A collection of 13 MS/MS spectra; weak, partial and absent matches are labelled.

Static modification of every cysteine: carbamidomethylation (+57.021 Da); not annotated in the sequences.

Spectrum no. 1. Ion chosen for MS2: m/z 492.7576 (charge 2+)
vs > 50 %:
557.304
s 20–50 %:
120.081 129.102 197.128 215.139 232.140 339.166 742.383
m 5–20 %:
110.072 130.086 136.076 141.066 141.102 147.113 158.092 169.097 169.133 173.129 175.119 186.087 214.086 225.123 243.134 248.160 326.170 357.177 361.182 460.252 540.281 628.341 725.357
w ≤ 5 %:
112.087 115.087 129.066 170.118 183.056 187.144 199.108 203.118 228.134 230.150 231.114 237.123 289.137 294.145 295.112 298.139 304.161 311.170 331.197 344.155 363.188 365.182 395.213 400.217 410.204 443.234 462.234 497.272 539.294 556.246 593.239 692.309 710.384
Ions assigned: y1 = 175.119, y2 = 232.140, y3 = 361.182, y4 = 460.252, y5 = 557.304, y6 = 628.341, y7 = 742.383, b2 = 243.134, b3 = 357.177, y1-NH3 = 158.092, y3-NH3 = 344.155, y5-H2O = 539.294, y5-NH3 = 540.281, y7-NH3 = 725.357, b2-H2O = 225.123, b3-H2O = 339.166, b4-H2O = 410.204, a2 = 215.139, int. AP-CO = 141.102, int. AP = 169.097, int. PV-CO = 169.133, int. NA = 186.087, int. PV = 197.128, int. LN = 228.134, int. PVE = 326.170, Imm-R-NH3 = 112.087
Peptide call: ELNAPVEGR
How sure: 99%

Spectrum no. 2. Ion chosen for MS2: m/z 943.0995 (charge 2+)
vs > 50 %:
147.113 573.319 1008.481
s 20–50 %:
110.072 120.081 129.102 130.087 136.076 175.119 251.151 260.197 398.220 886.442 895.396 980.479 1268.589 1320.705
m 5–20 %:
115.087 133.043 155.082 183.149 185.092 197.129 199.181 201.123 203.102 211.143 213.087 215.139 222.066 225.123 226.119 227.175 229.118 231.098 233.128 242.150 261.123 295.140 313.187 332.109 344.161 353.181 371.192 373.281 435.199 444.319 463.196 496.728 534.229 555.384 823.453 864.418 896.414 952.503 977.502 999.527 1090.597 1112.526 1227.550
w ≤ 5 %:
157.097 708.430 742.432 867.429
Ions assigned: -
Peptide call: no reliable match

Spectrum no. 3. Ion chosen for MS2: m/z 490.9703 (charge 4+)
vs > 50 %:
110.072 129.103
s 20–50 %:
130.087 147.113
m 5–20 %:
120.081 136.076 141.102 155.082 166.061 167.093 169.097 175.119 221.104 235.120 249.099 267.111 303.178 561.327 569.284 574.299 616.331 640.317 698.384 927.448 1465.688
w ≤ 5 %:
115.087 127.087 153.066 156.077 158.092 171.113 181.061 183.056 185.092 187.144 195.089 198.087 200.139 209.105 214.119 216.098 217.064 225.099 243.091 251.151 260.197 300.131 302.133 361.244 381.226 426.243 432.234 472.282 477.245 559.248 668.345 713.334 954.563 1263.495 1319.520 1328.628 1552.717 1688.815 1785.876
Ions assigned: -
Peptide call: none found

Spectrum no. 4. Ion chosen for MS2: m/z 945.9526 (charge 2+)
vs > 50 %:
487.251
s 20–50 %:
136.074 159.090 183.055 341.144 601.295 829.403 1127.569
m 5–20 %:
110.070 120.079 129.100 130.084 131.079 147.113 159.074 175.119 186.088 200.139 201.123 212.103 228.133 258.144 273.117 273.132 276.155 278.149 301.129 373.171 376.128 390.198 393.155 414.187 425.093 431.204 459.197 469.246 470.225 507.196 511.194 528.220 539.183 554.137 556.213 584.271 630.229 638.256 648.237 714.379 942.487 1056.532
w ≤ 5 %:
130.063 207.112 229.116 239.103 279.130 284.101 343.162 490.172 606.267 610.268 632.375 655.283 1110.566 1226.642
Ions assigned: -
Peptide call: unassigned

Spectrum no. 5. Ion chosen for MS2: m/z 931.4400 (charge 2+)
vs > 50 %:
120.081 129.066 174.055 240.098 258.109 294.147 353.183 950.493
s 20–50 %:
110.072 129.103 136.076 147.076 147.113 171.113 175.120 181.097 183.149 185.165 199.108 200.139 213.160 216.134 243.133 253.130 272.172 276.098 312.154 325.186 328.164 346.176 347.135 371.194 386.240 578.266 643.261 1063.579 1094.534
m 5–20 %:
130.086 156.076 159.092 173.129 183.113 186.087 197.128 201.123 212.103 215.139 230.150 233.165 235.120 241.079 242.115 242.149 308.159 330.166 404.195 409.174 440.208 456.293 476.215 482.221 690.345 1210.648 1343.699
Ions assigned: -
Peptide call: no confident match

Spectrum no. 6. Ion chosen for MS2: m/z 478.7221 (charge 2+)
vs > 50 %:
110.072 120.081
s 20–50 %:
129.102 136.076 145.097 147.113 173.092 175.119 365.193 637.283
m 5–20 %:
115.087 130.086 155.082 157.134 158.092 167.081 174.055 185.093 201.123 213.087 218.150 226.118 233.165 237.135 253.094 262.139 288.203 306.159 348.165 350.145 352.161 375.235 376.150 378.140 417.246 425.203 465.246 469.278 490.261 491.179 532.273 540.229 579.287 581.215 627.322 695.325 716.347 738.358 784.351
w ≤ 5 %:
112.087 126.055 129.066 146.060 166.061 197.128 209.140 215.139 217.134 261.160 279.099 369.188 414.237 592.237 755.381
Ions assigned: y1 = 147.113, y2 = 262.139, y3 = 425.203, y4 = 540.229, y5 = 637.283, y6 = 784.351, b2 = 173.092, y1-H2O = 129.102, y1-NH3 = 130.086, b2-H2O = 155.082, a2 = 145.097, int. PD-CO = 185.093, int. PD = 213.087, int. DY = 279.099, int. PDY = 376.150, int. PDYD = 491.179, Imm-F = 120.081, Imm-Y = 136.076
Peptide call: TAFPDYDK
How sure: 95%

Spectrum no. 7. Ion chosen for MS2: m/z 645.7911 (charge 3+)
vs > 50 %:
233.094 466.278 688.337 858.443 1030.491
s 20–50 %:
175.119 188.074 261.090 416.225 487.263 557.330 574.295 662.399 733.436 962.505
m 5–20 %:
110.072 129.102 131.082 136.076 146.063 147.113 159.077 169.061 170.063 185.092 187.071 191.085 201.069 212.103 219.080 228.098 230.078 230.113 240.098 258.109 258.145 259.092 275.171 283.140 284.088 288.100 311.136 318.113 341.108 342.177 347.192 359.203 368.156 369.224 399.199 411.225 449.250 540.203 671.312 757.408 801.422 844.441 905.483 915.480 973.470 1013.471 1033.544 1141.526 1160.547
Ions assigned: -
Peptide call: no reliable match

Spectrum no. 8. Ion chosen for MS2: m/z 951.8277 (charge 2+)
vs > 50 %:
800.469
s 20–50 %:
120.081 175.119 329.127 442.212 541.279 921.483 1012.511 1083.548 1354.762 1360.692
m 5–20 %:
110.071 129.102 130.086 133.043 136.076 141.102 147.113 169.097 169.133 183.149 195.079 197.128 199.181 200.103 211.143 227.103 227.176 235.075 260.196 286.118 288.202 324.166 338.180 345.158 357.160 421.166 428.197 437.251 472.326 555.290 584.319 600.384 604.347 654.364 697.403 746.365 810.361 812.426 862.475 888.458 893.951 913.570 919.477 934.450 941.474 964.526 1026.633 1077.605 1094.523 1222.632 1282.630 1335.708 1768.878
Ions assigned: -
Peptide call: not identified

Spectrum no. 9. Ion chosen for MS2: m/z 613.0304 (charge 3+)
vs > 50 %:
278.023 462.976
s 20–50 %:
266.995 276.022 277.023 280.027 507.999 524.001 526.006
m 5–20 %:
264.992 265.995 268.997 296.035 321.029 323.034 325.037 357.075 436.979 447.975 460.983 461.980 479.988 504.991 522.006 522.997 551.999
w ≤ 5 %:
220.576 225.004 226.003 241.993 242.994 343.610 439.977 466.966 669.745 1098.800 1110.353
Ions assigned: -
Peptide call: unidentified

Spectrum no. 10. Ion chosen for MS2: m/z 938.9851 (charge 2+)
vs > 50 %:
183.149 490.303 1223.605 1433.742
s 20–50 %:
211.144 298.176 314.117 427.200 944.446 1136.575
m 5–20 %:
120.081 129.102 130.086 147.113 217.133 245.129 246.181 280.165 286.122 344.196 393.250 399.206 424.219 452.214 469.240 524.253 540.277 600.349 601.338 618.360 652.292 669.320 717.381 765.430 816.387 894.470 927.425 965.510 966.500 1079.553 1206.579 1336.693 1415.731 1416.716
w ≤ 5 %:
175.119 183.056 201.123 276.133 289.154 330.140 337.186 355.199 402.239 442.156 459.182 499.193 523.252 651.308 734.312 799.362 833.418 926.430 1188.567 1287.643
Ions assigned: -
Peptide call: not identified

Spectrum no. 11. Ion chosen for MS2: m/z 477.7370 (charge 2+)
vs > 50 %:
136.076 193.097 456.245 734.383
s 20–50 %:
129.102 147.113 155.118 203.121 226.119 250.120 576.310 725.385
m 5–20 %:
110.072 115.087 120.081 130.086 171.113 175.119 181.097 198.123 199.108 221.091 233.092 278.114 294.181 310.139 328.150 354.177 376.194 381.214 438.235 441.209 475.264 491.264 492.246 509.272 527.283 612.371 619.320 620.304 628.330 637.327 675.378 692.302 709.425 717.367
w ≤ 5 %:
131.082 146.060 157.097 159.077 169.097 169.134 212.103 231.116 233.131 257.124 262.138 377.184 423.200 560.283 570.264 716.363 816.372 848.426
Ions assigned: y1 = 147.113, y2 = 294.181, y3 = 381.214, y4 = 509.272, y5 = 637.327, y6 = 734.383, b2 = 221.091, y1-H2O = 129.102, y1-NH3 = 130.086, y4-H2O = 491.264, y4-NH3 = 492.246, y5-H2O = 619.320, y5-NH3 = 620.304, a2 = 193.097, int. PQ-CO = 198.123, int. PQ = 226.119, int. QQ = 257.124, int. PQQ = 354.177, int. PQQS = 441.209, Imm-F = 120.081, Imm-Y = 136.076
Peptide call: GYPQQSFK
How sure: 98%

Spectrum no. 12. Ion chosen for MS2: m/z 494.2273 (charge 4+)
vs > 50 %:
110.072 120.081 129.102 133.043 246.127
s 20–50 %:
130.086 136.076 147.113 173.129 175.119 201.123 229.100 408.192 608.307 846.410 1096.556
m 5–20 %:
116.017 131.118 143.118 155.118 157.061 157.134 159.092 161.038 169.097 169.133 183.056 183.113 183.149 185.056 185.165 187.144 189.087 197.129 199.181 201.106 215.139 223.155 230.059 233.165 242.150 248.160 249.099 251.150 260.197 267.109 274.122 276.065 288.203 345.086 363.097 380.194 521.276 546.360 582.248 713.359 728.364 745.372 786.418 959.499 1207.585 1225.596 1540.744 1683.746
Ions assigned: -
Peptide call: no peptide assigned

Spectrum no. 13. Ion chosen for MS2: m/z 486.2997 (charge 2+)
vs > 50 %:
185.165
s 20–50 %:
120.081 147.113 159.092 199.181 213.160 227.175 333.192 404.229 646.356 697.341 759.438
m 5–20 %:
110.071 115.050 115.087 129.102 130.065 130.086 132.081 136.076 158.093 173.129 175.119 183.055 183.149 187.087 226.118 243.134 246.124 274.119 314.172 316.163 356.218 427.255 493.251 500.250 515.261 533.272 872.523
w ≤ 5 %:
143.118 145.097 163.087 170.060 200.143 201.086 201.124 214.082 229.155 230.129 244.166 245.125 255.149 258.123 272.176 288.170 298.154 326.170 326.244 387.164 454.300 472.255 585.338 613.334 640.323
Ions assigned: y1 = 147.113, y2 = 333.192, y3 = 404.229, y4 = 533.272, y5 = 646.356, y6 = 759.438, y7 = 872.523, b2 = 213.160, b3 = 326.244, y1-H2O = 129.102, y1-NH3 = 130.086, y2-NH3 = 316.163, y4-H2O = 515.261, a2 = 185.165, int. LL-CO = 199.181, int. EA = 201.086, int. LL = 227.175, int. AW-CO = 230.129, int. LE = 243.134, int. AW = 258.123, int. LEA = 314.172, int. LLE = 356.218, int. EAW = 387.164, int. LLEA = 427.255, int. LEAW = 500.250, Imm-W = 159.092
Peptide call: VLLLEAWK
How sure: 98%

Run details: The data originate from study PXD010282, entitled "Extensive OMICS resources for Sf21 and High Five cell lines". Species in the dataset: Spodoptera frugiperda and Trichoplusia ni. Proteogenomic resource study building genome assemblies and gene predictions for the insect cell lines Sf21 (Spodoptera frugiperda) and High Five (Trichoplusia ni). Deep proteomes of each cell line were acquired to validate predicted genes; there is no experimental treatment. Enzyme: trypsin. Where isotope peaks gave a fragment's charge, it was converted to its singly charged m/z.